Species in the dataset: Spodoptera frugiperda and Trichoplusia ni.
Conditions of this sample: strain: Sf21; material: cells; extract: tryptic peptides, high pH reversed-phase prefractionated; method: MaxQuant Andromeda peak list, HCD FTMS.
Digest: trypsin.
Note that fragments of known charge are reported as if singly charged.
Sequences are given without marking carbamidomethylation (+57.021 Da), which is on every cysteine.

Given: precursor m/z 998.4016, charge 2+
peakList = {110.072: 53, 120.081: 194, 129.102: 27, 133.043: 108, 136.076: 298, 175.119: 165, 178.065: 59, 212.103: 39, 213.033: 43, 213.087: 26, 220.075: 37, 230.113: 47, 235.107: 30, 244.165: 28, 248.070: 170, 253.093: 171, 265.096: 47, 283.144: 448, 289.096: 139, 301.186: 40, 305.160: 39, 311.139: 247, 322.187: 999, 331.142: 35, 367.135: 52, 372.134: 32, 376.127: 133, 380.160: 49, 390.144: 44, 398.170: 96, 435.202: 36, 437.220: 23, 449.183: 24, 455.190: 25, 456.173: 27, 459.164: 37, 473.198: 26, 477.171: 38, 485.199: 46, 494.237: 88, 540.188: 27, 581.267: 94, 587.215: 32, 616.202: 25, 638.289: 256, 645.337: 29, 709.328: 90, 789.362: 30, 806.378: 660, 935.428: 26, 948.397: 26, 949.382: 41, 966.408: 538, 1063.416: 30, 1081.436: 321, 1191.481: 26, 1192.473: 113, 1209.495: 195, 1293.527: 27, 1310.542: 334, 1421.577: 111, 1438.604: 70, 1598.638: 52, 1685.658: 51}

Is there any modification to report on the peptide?
No, there is none to report.

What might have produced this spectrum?
YFSCQTQDCPAGSGDFR - 99%

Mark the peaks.
120.08 F immonium | 133.04 C(cam) immonium | 136.08 Y immonium | 175.12 y1 | 212.10 int(QT-H2O) | 220.08 int(SC-CO) | 230.11 int(QT) | 235.11 int(FS) | 248.07 int(SC) | 283.14 a2 | 289.10 int(CQ) | 305.16 y2-NH3 | 311.14 b2 | 322.19 y2 | 372.13 int(CQT-H2O) | 376.13 int(SCQ) | 380.16 b3-H2O | 390.14 int(CQT) | 398.17 b3 | 473.20 int(QTQD) | 485.20 int(PAGSGD) | 494.24 y4 | 540.19 b4-H2O | 581.27 y5 | 638.29 y6 | 709.33 y7 | 806.38 y8 | 948.40 y9-H2O | 949.38 y9-NH3 | 966.41 y9 | 1063.42 y10-H2O | 1081.44 y10 | 1191.48 y11-H2O | 1192.47 y11-NH3 | 1209.50 y11 | 1293.53 y12-NH3 | 1310.54 y12 | 1421.58 y13-NH3 | 1438.60 y13 | 1598.64 y14 | 1685.66 y15

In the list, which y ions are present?
y1, y2, y4, y5, y6, y7, y8, y9, y10, y11, y12, y13, y14 and y15.

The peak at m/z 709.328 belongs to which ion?
The identity of the m/z 709.328 peak is y7: the last 7 residues (AGSGDFR), charge 1+.

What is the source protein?
Hemolin (LOC118275461, A0A9R0EXC1, Spodoptera frugiperda), residues 104 to 120 (not unique: other genes encoding it, 1).